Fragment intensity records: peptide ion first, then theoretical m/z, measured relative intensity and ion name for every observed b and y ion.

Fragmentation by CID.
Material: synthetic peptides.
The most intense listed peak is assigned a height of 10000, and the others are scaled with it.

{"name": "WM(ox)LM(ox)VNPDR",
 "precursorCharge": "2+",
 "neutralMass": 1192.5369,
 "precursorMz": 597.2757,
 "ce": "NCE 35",
 "data": {"1019.4325": [685, "b8"], "1007.4648": [475, "y8"], "904.4056": [76, "b7"], "860.4294": [10000, "y7"], "807.3528": [1956, "b6"], "747.3454": [2231, "y6"], "693.3099": [1295, "b5"], "600.3100": [151, "y5"], "504.2361": [550, "y8++"], "501.2416": [2778, "y4"], "447.2061": [926, "b3"], "430.7184": [338, "y7++"], "387.1987": [3435, "y3"], "374.1763": [35, "y6++"], "334.1220": [2297, "b2"], "290.1459": [142, "y2"], "251.1244": [31, "y4++"], "175.1190": [285, "y1"]}}

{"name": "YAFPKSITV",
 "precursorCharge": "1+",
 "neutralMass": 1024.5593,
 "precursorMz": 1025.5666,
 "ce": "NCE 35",
 "data": {"908.4876": [3684, "b8"], "862.5033": [165, "y8"], "807.4399": [10000, "b7"], "791.4662": [3018, "y7"], "694.3559": [1709, "b6"], "644.3978": [9531, "y6"], "607.3239": [618, "b5"], "547.3450": [445, "y5"], "479.2289": [194, "b4"], "419.2500": [35, "y4"], "382.1761": [95, "b3"], "332.2180": [62, "y3"]}}

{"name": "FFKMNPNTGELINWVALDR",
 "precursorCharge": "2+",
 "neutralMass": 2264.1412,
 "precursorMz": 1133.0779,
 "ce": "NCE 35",
 "data": {"1976.0099": [161, "b17"], "1862.9258": [178, "b16"], "1842.9167": [1506, "y16"], "1791.8887": [903, "b15"], "1711.8762": [3218, "y15"], "1692.8203": [334, "b14"], "1597.8333": [10000, "y14"], "1506.7410": [428, "b13"], "1500.7805": [837, "y13"], "1392.6980": [1224, "b12"], "1386.7375": [1223, "y12"], "1285.6899": [2896, "y11"], "1279.6140": [497, "b11"], "1228.6685": [704, "y10"], "1166.5299": [626, "b10"], "1099.6259": [2089, "y9"], "1059.5437": [317, "y18++"], "1046.0221": [128, "b18++"], "1037.4873": [305, "b9"], "988.5085": [191, "b17++"], "986.5418": [5640, "y8"], "980.4658": [760, "b8"], "931.9666": [134, "b16++"], "921.9620": [115, "y16++"], "896.4480": [62, "b15++"], "879.4182": [420, "b7"], "873.4577": [3547, "y7"], "856.4418": [374, "y15++"], "846.9138": [24, "b14++"], "799.4203": [348, "y14++"], "765.3752": [265, "b6"], "759.4148": [1133, "y6"], "693.8724": [83, "y12++"], "668.3225": [2891, "b5"], "643.3486": [74, "y11++"], "640.3106": [146, "b11++"], "614.8379": [28, "y10++"], "583.7686": [13, "b10++"], "573.3355": [894, "y5"], "554.2795": [1968, "b4"], "550.3166": [79, "y9++"], "519.2473": [58, "b9++"], "474.2671": [1611, "y4"], "423.2391": [234, "b3"], "403.2299": [399, "y3"]}}

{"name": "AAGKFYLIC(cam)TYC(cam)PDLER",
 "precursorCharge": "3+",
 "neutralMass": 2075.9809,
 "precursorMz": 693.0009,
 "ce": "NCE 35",
 "data": {"1448.6702": [172, "b12"], "1326.5817": [30, "y10"], "1288.6394": [545, "b11"], "1213.4977": [1254, "y9"], "1125.5762": [1215, "b10"], "1053.4669": [2634, "y8"], "1024.5284": [1160, "b9"], "967.9606": [1024, "y15++"], "952.4193": [3604, "y7"], "887.4206": [241, "b15++"], "875.4024": [127, "y13++"], "864.4978": [5000, "b8"], "830.8785": [487, "b14++"], "801.8682": [62, "y12++"], "789.3560": [9482, "y6"], "773.3651": [144, "b13++"], "751.4138": [2498, "b7"], "724.8387": [3740, "b12++"], "720.3365": [810, "y11++"], "663.7945": [2157, "y10++"], "644.8234": [3784, "b11++"], "638.3297": [1036, "b6"], "629.3253": [10000, "y5"], "607.2524": [7144, "y9++"], "563.2917": [1316, "b10++"], "532.2725": [338, "y4"], "527.2371": [2534, "y8++"], "512.7679": [828, "b9++"], "476.7133": [1732, "y7++"], "475.2664": [213, "b5"], "432.7525": [1163, "b8++"], "417.2456": [466, "y3"], "395.1816": [2102, "y6++"], "376.2105": [125, "b7++"], "328.1979": [634, "b4"], "315.1663": [1082, "y5++"], "304.1616": [501, "y2"], "200.1030": [28, "b3"]}}

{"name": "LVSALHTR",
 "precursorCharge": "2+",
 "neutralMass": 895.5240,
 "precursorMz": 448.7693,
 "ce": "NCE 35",
 "data": {"783.4471": [221, "y7"], "722.4196": [132, "b7"], "684.3787": [10000, "y6"], "621.3719": [462, "b6"], "597.3467": [992, "y5"], "526.3096": [1481, "y4"], "484.3130": [381, "b5"], "413.2256": [2102, "y3"], "392.2272": [1512, "y7++"], "371.2289": [274, "b4"], "361.7134": [7, "b7++"], "342.6930": [7686, "y6++"], "300.1918": [395, "b3"], "299.1770": [197, "y5++"], "276.1666": [777, "y2"], "263.6584": [335, "y4++"], "213.1598": [1765, "b2"], "175.1190": [154, "y1"]}}

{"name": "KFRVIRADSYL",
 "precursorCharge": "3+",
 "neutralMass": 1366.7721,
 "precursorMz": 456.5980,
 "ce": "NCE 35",
 "data": {"1092.6160": [1, "y9"], "986.5894": [1, "b8"], "936.5149": [2, "y8"], "837.4465": [1, "y7"], "800.5253": [4, "b6"], "724.3624": [9, "y6"], "644.4243": [20, "b5"], "620.3458": [952, "y10++"], "618.8460": [10000, "b10++"], "568.2613": [8, "y5"], "546.8116": [35, "y9++"], "537.3143": [361, "b9++"], "531.3401": [9, "b4"], "497.2242": [12, "y4"], "493.7983": [412, "b8++"], "436.2849": [52, "b7++"], "432.2718": [14, "b3"], "419.2269": [92, "y7++"], "400.7663": [44, "b6++"], "382.1973": [63, "y3"], "362.6848": [8, "y6++"], "295.1652": [91, "y2"], "276.1707": [5, "b2"], "266.1737": [5, "b4++"], "216.6395": [6, "b3++"], "138.5890": [2, "b2++"], "132.1019": [187, "y1"]}}

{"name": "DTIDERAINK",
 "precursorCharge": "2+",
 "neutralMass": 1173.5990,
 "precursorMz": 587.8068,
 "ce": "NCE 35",
 "data": {"1059.5793": [4, "y9"], "1028.5007": [2373, "b9"], "958.5316": [713, "y8"], "914.4578": [4060, "b8"], "845.4476": [2878, "y7"], "801.3737": [922, "b7"], "730.4206": [4387, "y6"], "730.3366": [4387, "b6"], "601.3780": [1092, "y5"], "574.2355": [471, "b5"], "530.2933": [10000, "y9++"], "514.7540": [543, "b9++"], "479.7694": [2576, "y8++"], "445.2769": [1415, "y4"], "445.1929": [1415, "b4"], "423.2274": [651, "y7++"], "401.1905": [111, "b7++"], "374.2398": [350, "y3"], "365.7140": [1755, "y6++"], "365.6719": [1755, "b6++"], "330.1660": [246, "b3"], "301.1927": [79, "y5++"], "261.1557": [1504, "y2"], "217.0819": [827, "b2"]}}

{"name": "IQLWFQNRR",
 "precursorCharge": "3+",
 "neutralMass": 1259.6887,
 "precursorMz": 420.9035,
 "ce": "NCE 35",
 "data": {"688.3817": [1, "b5"], "574.3096": [2291, "y8++"], "573.3216": [18, "y4"], "541.3133": [28, "b4"], "510.2803": [10000, "y7++"], "453.7383": [1354, "y6++"], "360.6986": [198, "y5++"], "355.2340": [239, "b3"], "287.1644": [26, "y4++"], "242.1499": [1475, "b2"], "175.1190": [20, "y1"], "166.1137": [50, "y2++"]}}

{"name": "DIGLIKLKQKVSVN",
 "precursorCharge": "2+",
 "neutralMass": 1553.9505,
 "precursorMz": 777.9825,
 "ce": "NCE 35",
 "data": {"1439.9308": [62, "y13"], "1422.9043": [111, "b13"], "1326.8468": [5757, "y12"], "1323.8358": [148, "b12"], "1269.8253": [16, "y11"], "1236.8038": [625, "b11"], "1156.7412": [399, "y10"], "1137.7354": [550, "b10"], "1043.6571": [1448, "y9"], "1009.6404": [469, "b9"], "915.5622": [977, "y8"], "881.5818": [608, "b8"], "802.4781": [1765, "y7"], "753.4869": [1158, "b7"], "720.4691": [3386, "y13++"], "711.9557": [10000, "b13++"], "674.3832": [683, "y6"], "662.4216": [1460, "b12++"], "640.4028": [388, "b6"], "635.4163": [739, "y11++"], "618.9055": [3079, "b11++"], "569.3713": [420, "b10++"], "546.3246": [325, "y5"], "522.3322": [475, "y9++"], "512.3079": [784, "b5"], "505.3239": [209, "b9++"], "458.2847": [357, "y8++"], "441.2946": [53, "b8++"], "418.2296": [138, "y4"], "399.2238": [1039, "b4"], "377.2471": [252, "b7++"], "319.1612": [152, "y3"], "286.1397": [934, "b3"], "232.1292": [48, "y2"], "229.1183": [1660, "b2"]}}

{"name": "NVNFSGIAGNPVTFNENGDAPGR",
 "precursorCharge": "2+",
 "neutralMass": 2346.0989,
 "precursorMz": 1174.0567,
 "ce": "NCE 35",
 "data": {"1947.8832": [950, "b19"], "1872.8834": [892, "y19"], "1785.8514": [940, "y18"], "1775.8347": [573, "b17"], "1728.8300": [236, "y17"], "1661.7919": [452, "b16"], "1615.7460": [4775, "y16"], "1544.7089": [3564, "y15"], "1532.7493": [544, "b15"], "1487.6874": [1453, "y14"], "1418.7063": [1917, "b14"], "1373.6444": [10000, "y13"], "1276.5917": [123, "y12"], "1271.6378": [686, "b13"], "1177.5232": [228, "y11"], "1117.0353": [317, "y22++"], "1076.4756": [2576, "y10"], "1071.5217": [155, "b11"], "1067.5011": [2335, "y21++"], "1010.4796": [540, "y20++"], "974.4690": [3870, "b10"], "936.9454": [350, "y19++"], "929.4072": [5405, "y9"], "893.4294": [110, "y18++"], "860.4261": [653, "b9"], "815.3642": [1132, "y8"], "808.3766": [279, "y16++"], "803.4046": [1313, "b8"], "744.3473": [66, "y14++"], "732.3675": [1498, "b7"], "687.3259": [543, "y13++"], "686.3217": [878, "y7"], "619.2834": [250, "b6"], "572.2787": [590, "y6"], "562.2620": [301, "b5"], "515.2573": [204, "y5"], "475.2299": [409, "b4"], "400.2303": [1531, "y4"], "329.1932": [281, "y3"]}}

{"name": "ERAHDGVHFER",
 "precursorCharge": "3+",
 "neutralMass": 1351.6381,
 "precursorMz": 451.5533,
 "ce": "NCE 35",
 "data": {"902.4227": [20, "b8"], "859.4057": [96, "y7"], "765.3638": [1516, "b7"], "744.3787": [327, "y6"], "687.3573": [177, "y5"], "666.2954": [362, "b6"], "612.3051": [787, "y10++"], "609.2739": [5112, "b5"], "589.7705": [1531, "b10++"], "588.2889": [2749, "y4"], "534.2545": [386, "y9++"], "525.2492": [513, "b9++"], "498.7359": [209, "y8++"], "494.2470": [601, "b4"], "451.2299": [38, "y3"], "430.2065": [1639, "y7++"], "383.1855": [867, "b7++"], "372.6930": [10000, "y6++"], "357.1881": [203, "b3"], "344.1823": [292, "y5++"], "333.6513": [1442, "b6++"], "305.1406": [861, "b5++"], "304.1616": [607, "y2"], "294.6481": [6064, "y4++"], "286.1510": [252, "b2"], "247.6271": [148, "b4++"], "226.1186": [153, "y3++"], "179.0977": [23, "b3++"], "175.1190": [1348, "y1"]}}

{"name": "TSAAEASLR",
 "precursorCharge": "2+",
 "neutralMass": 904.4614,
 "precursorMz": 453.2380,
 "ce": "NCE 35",
 "data": {"804.4210": [463, "y8"], "731.3570": [455, "b8"], "717.3890": [10000, "y7"], "646.3519": [6143, "y6"], "618.2729": [415, "b7"], "575.3148": [6499, "y5"], "531.2409": [1012, "b6"], "460.2038": [451, "b5"], "446.2722": [6206, "y4"], "402.7141": [673, "y8++"], "375.2350": [2942, "y3"], "359.1981": [2266, "y7++"], "331.1612": [2900, "b4"], "288.2030": [1278, "y2"], "288.1610": [1278, "y5++"], "260.1241": [1895, "b3"], "189.0870": [3064, "b2"], "175.1190": [822, "y1"]}}